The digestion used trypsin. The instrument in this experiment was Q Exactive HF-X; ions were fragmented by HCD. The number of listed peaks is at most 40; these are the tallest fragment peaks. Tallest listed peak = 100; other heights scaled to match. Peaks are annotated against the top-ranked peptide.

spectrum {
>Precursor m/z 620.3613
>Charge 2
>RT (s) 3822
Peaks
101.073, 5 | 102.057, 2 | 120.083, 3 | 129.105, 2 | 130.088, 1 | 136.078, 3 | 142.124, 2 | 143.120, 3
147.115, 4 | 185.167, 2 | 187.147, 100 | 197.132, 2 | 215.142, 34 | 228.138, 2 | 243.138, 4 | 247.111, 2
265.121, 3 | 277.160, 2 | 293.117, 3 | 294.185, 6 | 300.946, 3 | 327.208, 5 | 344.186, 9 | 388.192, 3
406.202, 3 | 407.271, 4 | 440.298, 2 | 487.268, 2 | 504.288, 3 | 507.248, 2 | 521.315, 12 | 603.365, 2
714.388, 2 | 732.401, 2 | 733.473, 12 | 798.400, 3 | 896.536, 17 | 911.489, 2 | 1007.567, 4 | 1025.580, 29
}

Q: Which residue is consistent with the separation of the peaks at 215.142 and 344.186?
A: The two peaks differ by 129.044; this matches glutamate (E), residue mass 129.043.

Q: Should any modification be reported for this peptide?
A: No.

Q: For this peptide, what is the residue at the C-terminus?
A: The residue is lysine (K).

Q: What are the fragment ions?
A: 147.115 y1, 294.185 y2, 407.271 y3, 521.315 y4, 733.473 y6, 896.536 y7, 1025.580 y8, 215.142 b2, 344.186 b3, 507.248 b4, 129.105 y1-H2O, 130.088 y1-NH3, 277.160 y2-NH3, 504.288 y4-NH3, 1007.567 y8-H2O, 197.132 b2-H2O, 187.147 a2, 228.138 int(NL), 243.138 int(LE), 265.121 int(EY-CO), 293.117 int(EY), 327.208 int(LVN), 388.192 int(LEY-H2O), 406.202 int(LEY), 102.057 immonium E, 120.083 immonium F, 136.078 immonium Y

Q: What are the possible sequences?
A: TLEYLVNLFK - 0.99

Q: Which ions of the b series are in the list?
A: b2, b3 and b4.

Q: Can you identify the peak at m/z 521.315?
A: m/z 521.315 is identified as y4, representing the last 4 residues (NLFK), charge 1+.

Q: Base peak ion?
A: The peak at m/z 187.147 is assigned to a2, which represents the first 2 residues (TL), charge 1+, minus CO.

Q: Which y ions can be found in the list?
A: y1, y2, y3, y4, y6, y7 and y8.